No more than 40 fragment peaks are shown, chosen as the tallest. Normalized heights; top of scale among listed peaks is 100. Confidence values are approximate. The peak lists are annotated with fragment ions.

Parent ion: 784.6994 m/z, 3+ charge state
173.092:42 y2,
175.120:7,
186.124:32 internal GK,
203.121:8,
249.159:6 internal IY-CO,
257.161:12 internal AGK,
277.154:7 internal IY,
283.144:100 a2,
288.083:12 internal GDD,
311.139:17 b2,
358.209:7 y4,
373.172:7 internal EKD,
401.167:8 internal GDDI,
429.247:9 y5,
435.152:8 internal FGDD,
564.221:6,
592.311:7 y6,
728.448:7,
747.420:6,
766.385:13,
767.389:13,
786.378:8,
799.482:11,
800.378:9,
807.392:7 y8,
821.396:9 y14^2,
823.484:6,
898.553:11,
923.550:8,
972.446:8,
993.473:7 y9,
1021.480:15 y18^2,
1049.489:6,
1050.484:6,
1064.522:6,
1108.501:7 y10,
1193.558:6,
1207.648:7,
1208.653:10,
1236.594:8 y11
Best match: YFGDDIYLEKDWNTYAGKPG
Confidence: 99%
Other candidates: n/a
Modifications: none
Elemental formula: C110H150N24O34
Monoisotopic mass: 2351.0746 Da
Precursor error: +0.7 ppm
Explained intensity: 67%
Bond coverage: 10 of 19
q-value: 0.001
Precursor neutral mass: 2351.076 Da
Residues the ladder does not order: Y1-F2, G3-I6, Y7-E9, N13-T14, G17-K18, P19-G20

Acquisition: The sample derives from Maribacter sp. MAR_2009_72. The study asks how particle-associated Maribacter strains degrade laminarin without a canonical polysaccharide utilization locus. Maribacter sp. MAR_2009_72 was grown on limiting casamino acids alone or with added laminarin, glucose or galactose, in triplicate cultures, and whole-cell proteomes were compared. Digestion: trypsin. Peptides were fragmented with HCD and the spectra were recorded on Q Exactive HF.